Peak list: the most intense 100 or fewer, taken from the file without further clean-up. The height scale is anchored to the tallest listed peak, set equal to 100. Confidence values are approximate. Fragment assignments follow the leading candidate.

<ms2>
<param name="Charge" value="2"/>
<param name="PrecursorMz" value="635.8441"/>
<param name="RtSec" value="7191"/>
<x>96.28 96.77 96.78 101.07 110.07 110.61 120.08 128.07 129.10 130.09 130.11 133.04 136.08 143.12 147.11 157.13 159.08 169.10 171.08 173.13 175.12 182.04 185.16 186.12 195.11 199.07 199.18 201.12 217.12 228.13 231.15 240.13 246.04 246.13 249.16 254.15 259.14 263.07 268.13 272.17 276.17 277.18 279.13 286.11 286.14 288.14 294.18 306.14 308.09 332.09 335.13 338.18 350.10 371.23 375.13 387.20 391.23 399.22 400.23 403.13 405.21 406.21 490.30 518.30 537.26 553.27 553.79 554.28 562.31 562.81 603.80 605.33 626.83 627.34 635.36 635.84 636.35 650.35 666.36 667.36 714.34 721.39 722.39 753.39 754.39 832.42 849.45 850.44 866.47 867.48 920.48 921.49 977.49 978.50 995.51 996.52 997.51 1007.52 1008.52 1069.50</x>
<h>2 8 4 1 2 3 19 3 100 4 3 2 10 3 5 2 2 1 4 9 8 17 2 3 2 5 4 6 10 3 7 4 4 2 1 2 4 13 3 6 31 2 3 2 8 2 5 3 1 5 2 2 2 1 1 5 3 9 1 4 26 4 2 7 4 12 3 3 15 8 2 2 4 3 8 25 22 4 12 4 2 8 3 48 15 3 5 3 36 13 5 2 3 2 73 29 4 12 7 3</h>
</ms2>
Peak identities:
| m/z | ion |
|---|---|
| 175.12 | y1 |
| 338.18 | y2 |
| 553.27 | y4 |
| 666.36 | y5 |
| 753.39 | y6 |
| 866.47 | y7 |
| 995.51 | y8 |
| 562.31 | y9++ |
| 276.17 | b2 |
| 405.21 | b3 |
| 518.30 | b4 |
| 605.33 | b5 |
| 849.45 | y7-NH3 |
| 977.49 | y8-H2O |
| 553.79 | y9-NH3++ |
| 259.14 | b2-NH3 |
| 387.20 | b3-H2O |
| 490.30 | a4 |
| 626.83 | prec-H2O++ |
| 635.84 | prec++ |
| 173.13 | int IS-CO |
| 201.12 | int IS |
| 371.23 | int KEI |
| 101.07 | immonium Q |
| 120.08 | immonium F |
| 136.08 | immonium Y |
| 277.18 | b2 13C |
| 406.21 | b3 13C |
| 554.28 | y4 13C |
| 562.81 | y9++ 13C |
| 627.34 | prec-H2O++ 13C |
| 636.35 | prec++ 13C |
| 667.36 | y5 13C |
| 754.39 | y6 13C |
| 867.48 | y7 13C |
| 978.50 | y8-H2O 13C |
| 996.52 | y8 13C |
| 997.51 | y8 13C2 |
Hits: {"FKEISLSQYR": 0.99}
Mods: none | Calculated mass: 1269.6717 Da | Bond coverage: 8 of 9 | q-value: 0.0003 | Precursor neutral mass: 1269.674 Da | Order not shown by the fragments: S7-Q8

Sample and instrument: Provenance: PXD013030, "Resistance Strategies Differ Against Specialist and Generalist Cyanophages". Proteins extracted in 2% SDC with sonication, reduced, alkylated and digested twice with trypsin, desalted on C18 tips; label-free reverse-phase nanoLC (180 min gradient) on a Q Exactive Plus, positive mode, top-10 HCD. Sample details: organism: Synechococcus; treatment: cyanophage infection. Proteins were proteolysed with trypsin. Fragmentation mode: HCD.